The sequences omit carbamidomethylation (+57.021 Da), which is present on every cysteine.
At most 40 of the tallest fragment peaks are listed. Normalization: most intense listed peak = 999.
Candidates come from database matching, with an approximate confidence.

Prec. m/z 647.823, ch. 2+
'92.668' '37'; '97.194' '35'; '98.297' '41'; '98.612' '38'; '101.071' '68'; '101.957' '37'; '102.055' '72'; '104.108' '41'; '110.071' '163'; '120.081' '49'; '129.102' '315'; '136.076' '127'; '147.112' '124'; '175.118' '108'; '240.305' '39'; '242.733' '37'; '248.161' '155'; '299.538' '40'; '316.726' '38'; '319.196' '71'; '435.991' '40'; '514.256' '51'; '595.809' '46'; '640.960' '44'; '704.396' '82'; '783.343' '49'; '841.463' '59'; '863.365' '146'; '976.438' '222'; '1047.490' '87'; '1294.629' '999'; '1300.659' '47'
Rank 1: (pyro)-QGVADHASNLATK
Match confidence: confident, 99%
PTMs: cyclisation to pyroglutamate on the N-terminus; Share of listed intensity explained: 44%; Cleavages seen: 7 of 12; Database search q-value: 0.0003; Observed mass: 1293.631 Da
Fragment matches: 147.11: y1; 248.16: y2; 319.20: y3; 704.40: y7; 841.46: y8; 514.26: y10++; 863.37: b9; 976.44: b10; 1047.49: b11; 129.10: y1-H2O; 101.07: Q immonium; 110.07: H immonium

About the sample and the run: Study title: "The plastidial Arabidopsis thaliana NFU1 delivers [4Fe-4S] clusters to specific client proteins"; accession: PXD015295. Source organism: Arabidopsis thaliana. Conditions of this sample: material: seedlings; time: 14 days; extract: anti-GFP co-immunoprecipitate. Proteolytic enzyme: trypsin. For these measurements the instrument was Q Exactive. The peak lists were processed by MaxQuant, which moves fragments of known charge to their 1+ m/z.